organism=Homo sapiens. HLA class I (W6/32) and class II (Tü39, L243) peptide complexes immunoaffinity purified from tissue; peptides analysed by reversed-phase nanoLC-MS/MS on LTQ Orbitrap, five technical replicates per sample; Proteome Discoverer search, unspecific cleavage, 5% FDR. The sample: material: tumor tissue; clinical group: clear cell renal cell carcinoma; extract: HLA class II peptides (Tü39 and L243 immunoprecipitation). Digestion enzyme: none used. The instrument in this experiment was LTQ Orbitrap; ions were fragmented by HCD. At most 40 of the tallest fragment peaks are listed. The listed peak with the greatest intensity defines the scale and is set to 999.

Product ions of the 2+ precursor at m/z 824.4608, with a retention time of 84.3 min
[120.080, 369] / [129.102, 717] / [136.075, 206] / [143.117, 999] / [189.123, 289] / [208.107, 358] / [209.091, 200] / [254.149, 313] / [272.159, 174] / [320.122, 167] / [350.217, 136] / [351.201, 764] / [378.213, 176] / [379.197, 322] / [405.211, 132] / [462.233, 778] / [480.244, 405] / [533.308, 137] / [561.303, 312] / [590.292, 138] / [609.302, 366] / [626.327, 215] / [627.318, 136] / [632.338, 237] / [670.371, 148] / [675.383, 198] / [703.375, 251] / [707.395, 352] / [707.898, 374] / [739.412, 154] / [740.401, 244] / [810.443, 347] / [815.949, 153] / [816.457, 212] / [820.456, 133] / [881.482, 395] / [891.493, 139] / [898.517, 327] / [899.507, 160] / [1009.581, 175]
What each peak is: 189.12 -> y2; 820.46 -> y8; 891.49 -> y9; 899.51 -> b9; 208.11 -> b2-H2O; 209.09 -> b2-NH3; 378.21 -> b4-H2O; 379.20 -> b4-NH3; 480.24 -> b5-NH3; 626.33 -> b6-H2O; 627.32 -> b6-NH3; 739.41 -> b7-H2O; 740.40 -> b7-NH3; 810.44 -> b8-H2O; 881.48 -> b9-H2O; 1009.58 -> b10-H2O; 815.95 -> precursor-NH3++; 254.15 -> internal-GIT-H2O; 272.16 -> internal-GIT; 320.12 -> internal-FDG; 462.23 -> internal-AKFD; 120.08 -> F immonium; 816.46 -> precursor-NH3++ 13C
Rank 1: QPGITFIAAKFDGILG
ID confidence: fairly confident
Modified residues: none | Mass error: +2.3 ppm | Backbone bonds with an ion: 4 of 15 | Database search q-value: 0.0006 | Source protein: Cathepsin D (CTSD, P07339) | Residues the ladder does not order: Q1-I7, K10-I14, L15-G16